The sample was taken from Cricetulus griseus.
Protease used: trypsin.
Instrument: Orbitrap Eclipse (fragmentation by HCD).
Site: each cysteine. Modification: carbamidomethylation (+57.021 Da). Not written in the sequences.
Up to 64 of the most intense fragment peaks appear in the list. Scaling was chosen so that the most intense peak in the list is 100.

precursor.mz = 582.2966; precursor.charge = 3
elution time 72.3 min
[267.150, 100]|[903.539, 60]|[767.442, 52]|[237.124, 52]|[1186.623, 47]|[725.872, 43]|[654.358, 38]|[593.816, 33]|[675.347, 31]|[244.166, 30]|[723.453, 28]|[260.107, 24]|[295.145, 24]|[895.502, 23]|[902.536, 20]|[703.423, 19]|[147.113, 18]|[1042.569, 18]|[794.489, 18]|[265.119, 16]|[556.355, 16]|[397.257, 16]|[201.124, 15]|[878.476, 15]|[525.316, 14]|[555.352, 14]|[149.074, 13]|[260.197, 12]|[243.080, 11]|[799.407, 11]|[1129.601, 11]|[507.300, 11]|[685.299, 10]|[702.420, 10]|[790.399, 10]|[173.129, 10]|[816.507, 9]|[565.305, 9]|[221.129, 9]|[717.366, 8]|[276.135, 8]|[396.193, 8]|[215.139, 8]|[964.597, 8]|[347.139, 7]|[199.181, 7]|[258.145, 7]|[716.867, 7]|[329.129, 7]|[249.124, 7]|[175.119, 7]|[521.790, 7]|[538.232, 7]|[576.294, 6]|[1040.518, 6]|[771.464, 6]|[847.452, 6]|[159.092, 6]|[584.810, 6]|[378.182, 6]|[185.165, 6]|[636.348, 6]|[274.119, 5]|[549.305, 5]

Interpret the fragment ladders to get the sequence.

The precursor sits at m/z 582.2966 with charge 3+, so the neutral mass is 1743.868 Da.

y-ion series, C-terminus onward, starting at 19.018 (water plus a proton):
y1 147.113: +128.095 = K
y2 260.197: +113.084 = L/I
y3 397.257: +137.060 = H
y4 525.316: +128.059 = Q
y5 654.358: +129.042 = E
y6 767.442: +113.084 = L/I
y7 895.502: +128.060 = Q
y8 1042.569: +147.067 = F
y9 1129.601: +87.032 = S
y10 1186.623: +57.022 = G
End of the y ladder to MH+: 558.25 = a gap that this step does not resolve

In the b series, reading runs from the N-terminus and begins at a proton (1.007):
b2 295.145: +294.138 = a gap consistent with F + F
b3 396.193: +101.048 = T

The complement of y 1186.623 lies 163.07 from b 396.193: Y

These singly charged ions give only part of the sequence: [294.138]TYGSFQLEQHLK. Each L may be isoleucine.

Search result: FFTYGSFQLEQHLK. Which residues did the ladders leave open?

Gap 294.138 -> FF (294.137)
Its calculated mass is 1743.862 Da, and the precursor gives 1743.868.

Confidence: secure, 99%
Peak assignments: 147.113 -> y1, 221.129 -> int. FT-CO, 237.124 -> int. TY-CO, 249.124 -> int. FT, 260.197 -> y2, 265.119 -> int. TY, 267.150 -> a2, 276.135 -> int. FQ, 295.145 -> b2, 378.182 -> b3-H2O, 396.193 -> b3, 397.257 -> y3, 521.790 -> y8^2, 525.316 -> y4, 565.305 -> y9^2, 576.294 -> prec-H2O^3, 584.810 -> y10-H2O^2, 593.816 -> y10^2, 636.348 -> y5-H2O, 654.358 -> y5, 675.347 -> y11^2, 685.299 -> b6-H2O, 716.867 -> y12-H2O^2, 717.366 -> y12-H2O^2 13C, 725.872 -> y12^2, 767.442 -> y6, 790.399 -> y13-H2O^2, 799.407 -> y13^2, 878.476 -> y7-NH3, 895.502 -> y7, 1042.569 -> y8, 1129.601 -> y9, 1186.623 -> y10
Probably co-isolated: SLGIAPLPLQR (2+), giving 175.119 -> y1, 201.124 -> b2, 258.145 -> b3, 723.453 -> y6, 794.489 -> y7, 964.597 -> y9